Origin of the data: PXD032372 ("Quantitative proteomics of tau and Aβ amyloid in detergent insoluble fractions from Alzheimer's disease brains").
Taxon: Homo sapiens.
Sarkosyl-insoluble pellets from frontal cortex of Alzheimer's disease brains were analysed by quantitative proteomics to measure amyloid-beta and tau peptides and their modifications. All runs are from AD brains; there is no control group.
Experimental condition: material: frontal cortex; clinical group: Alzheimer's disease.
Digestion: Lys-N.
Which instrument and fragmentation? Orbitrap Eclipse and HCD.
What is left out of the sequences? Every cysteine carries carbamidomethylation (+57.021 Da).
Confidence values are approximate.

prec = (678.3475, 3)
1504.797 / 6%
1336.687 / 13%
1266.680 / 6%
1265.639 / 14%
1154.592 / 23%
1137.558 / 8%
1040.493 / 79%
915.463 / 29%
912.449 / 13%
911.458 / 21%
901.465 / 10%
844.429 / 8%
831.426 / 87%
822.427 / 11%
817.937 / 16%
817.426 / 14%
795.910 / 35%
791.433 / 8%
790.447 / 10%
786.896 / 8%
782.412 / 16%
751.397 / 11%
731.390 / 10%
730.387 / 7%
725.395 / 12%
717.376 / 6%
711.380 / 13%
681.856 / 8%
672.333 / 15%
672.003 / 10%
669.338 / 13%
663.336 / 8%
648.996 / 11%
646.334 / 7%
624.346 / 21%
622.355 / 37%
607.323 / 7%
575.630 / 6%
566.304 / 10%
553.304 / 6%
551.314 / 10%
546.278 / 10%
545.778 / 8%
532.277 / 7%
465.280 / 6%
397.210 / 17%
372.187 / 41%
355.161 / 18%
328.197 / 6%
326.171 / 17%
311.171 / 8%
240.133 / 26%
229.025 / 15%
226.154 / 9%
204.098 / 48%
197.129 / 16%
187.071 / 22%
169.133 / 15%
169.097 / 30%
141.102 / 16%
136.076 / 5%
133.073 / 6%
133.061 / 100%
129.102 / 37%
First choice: KAQGPAASAEEPKPVEAPAAN
Conf.: very high
Modified residues: none | Molecular formula: C87H141N25O31 | Explained intensity: 72% | Cleavages seen: 15 of 20 | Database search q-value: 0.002 | Observed mass: 2032.021 Da | Specificity: one end was not made by the enzyme
Marked peaks: 133.061 -> y1; 831.426 -> b17 2+; 1040.493 -> b11; 204.098 -> y2; 372.187 -> y4; 622.355 -> PKPVEA internal; 795.910 -> b16 2+; 169.097 -> PA internal; 915.463 -> b19 2+; 240.133 -> PAA internal; 187.071 -> y2-NH3; 624.346 -> b7; 911.458 -> b10; 355.161 -> y4-NH3; 326.171 -> PVE internal; 397.210 -> PVEA internal; 141.102 -> PA-CO internal; 197.129 -> PV internal; 782.412 -> b9; 169.133 -> PV-CO internal; 672.333 -> precursor-H2O 3+; 1265.639 -> b13; 711.380 -> b8; 822.427 -> b17-H2O 2+; 731.390 -> b15 2+; 226.154 -> PK internal; 844.429 -> y18-H2O 2+; 311.171 -> b3-NH3; 1137.558 -> b12; 681.856 -> b14 2+; 786.896 -> b16-H2O 2+; 607.323 -> b7-NH3; 328.197 -> b3; 553.304 -> b6